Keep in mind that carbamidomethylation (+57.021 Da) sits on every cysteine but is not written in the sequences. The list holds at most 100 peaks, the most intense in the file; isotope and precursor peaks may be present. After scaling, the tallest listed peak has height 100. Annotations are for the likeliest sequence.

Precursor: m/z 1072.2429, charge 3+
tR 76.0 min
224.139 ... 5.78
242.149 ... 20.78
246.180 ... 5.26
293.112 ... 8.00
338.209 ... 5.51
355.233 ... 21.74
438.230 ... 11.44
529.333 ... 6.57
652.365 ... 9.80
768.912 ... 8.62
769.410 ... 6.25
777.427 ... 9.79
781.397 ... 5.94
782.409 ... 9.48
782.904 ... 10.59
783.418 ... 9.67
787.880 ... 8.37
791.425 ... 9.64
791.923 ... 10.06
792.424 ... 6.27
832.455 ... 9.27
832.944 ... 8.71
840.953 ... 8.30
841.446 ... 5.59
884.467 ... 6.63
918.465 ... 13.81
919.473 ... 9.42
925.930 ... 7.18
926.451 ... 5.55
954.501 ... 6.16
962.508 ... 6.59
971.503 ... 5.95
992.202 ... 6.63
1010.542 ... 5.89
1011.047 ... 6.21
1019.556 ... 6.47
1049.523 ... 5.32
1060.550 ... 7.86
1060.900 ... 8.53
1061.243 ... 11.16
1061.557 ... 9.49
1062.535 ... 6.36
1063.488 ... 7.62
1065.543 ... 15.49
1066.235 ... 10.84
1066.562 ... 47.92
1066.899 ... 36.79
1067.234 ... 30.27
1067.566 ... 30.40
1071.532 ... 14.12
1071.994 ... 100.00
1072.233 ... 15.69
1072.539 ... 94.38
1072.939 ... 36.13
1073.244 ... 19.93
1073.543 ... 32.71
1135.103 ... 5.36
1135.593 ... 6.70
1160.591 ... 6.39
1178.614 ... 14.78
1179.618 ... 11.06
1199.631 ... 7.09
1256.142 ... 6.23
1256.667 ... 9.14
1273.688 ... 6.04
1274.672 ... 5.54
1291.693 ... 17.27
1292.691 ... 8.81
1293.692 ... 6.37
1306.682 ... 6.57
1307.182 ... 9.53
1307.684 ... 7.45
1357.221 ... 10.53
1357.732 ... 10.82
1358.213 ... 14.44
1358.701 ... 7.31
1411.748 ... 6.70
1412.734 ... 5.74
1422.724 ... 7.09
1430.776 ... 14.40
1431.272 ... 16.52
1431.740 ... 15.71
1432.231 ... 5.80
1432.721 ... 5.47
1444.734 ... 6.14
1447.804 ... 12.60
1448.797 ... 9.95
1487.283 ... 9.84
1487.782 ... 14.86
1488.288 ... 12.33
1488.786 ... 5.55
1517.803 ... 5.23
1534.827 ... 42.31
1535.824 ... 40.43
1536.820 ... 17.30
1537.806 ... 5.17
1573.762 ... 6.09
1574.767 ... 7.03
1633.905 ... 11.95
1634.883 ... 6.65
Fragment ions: [(438.230, "y_3"), (652.365, "y_5"), (781.397, "y_6"), (918.465, "y_7"), (1065.543, "y_8"), (1178.614, "y_9"), (1291.693, "y_10"), (1447.804, "y_12"), (1534.827, "y_13"), (1633.905, "y_14"), (971.503, "y_17(2+)"), (1135.103, "y_20(2+)"), (1256.142, "y_22(2+)"), (1306.682, "y_23(2+)"), (1357.221, "y_24(2+)"), (1430.776, "y_25(2+)"), (1487.283, "y_26(2+)"), (242.149, "b_2"), (355.233, "b_3"), (1061.557, "b_9"), (791.425, "b_14(2+)"), (840.953, "b_15(2+)"), (884.467, "b_16(2+)"), (962.508, "b_18(2+)"), (1160.591, "y_9-H2O"), (1273.688, "y_10-H2O"), (1274.672, "y_10-NH3"), (1517.803, "y_13-NH3"), (1019.556, "y_18-NH3(2+)"), (224.139, "b_2-H2O"), (338.209, "b_3-NH3"), (1256.667, "b_11-NH3"), (782.409, "b_14-H2O(2+)"), (782.904, "b_14-NH3(2+)"), (832.455, "b_15-NH3(2+)"), (1010.542, "b_19-NH3(2+)"), (1066.235, "p-H2O(3+)"), (1066.562, "p-NH3(3+)"), (791.923, "b_14(2+) iso1"), (792.424, "b_14(2+) iso2"), (919.473, "y_7 iso1"), (1011.047, "b_19-NH3(2+) iso1"), (1066.899, "p-NH3(3+) iso1"), (1067.234, "p-NH3(3+) iso2"), (1067.566, "p-NH3(3+) iso3"), (1179.618, "y_9 iso1"), (1292.691, "y_10 iso1"), (1293.692, "y_10 iso2"), (1307.182, "y_23(2+) iso1"), (1307.684, "y_23(2+) iso2"), (1357.732, "y_24(2+) iso1"), (1431.272, "y_25(2+) iso1"), (1448.797, "y_12 iso1"), (1487.782, "y_26(2+) iso1"), (1488.288, "y_26(2+) iso2"), (1488.786, "y_26(2+) iso3"), (1535.824, "y_13 iso1"), (1536.820, "y_13 iso2")]
First choice: QLLFTTNKDVIGNHVSGVILFHETLYQK
Estimated confidence: 0.99
Mods: none | Molecular formula: C148H232N38O42 | Calculated monoisotopic mass: 3213.7186 Da | Share of listed intensity explained: 56% | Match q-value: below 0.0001 | From protein: Fructose-bisphosphate aldolase (100118253, A0A7M7Q3V4) | Measured neutral mass: 3213.707 Da | Order not shown by the fragments: Q1-L2, N7-K8, V10-I11, G12-H14, G17-V18, T24-L25, Y26-K28

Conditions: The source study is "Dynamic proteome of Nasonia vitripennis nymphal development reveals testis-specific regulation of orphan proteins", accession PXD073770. The sample originates from Nasonia vitripennis. Proteins were proteolysed with trypsin. For these measurements the instrument was Q Exactive HF.